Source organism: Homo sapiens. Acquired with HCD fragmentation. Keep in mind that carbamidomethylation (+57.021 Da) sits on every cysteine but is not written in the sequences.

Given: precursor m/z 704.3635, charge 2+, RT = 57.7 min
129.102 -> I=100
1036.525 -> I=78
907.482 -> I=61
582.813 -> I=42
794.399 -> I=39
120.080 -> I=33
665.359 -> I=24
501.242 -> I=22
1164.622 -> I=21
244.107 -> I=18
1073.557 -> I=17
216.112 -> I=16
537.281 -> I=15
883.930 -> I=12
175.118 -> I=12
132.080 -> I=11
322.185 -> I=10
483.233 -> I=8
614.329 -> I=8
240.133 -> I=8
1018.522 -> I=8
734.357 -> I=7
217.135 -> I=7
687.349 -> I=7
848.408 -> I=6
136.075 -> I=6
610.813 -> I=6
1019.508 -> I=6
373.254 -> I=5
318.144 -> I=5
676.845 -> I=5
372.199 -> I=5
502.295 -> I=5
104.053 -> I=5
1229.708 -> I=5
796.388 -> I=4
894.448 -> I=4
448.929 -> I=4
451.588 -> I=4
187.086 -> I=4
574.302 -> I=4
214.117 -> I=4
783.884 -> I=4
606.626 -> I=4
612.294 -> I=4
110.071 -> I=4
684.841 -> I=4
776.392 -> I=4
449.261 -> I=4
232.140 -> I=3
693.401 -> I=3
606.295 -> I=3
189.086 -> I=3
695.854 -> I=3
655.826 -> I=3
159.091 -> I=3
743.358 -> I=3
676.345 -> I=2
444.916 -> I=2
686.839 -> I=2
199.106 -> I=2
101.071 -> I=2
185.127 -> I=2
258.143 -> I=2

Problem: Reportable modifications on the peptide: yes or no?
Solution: No, nothing to report.

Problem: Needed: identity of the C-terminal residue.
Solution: R, arginine.

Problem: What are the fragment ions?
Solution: 175.118 is y1 +R, 373.254 is y3 +VV, 502.295 is y4 +E, 665.359 is y5 +Y, 794.399 is y6 +E, 907.482 is y7 +I, 1036.525 is y8 +E, 1164.622 is y9 +K, 582.813 is y9 2+, 244.107 is b2 +GW, 372.199 is b3 +K, 501.242 is b4 +E, 614.329 is b5 +I, 776.392 is y6-H2O, 1018.522 is y8-H2O, 574.302 is y9-NH3 2+, 483.233 is b4-H2O, 216.112 is a2, 695.854 is precursor-NH3 2+, 240.133 is internal KE-H2O, 258.143 is internal KE, 136.075 is immonium Y, 159.091 is immonium W

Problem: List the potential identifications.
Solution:
  GWKEIEYEVVR	almost certain

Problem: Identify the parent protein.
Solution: Carbamoyl-phosphate synthase [ammonia], mitochondrial (CPS1, P31327), residues 628 to 638 (not unique: other genes encoding it, 1).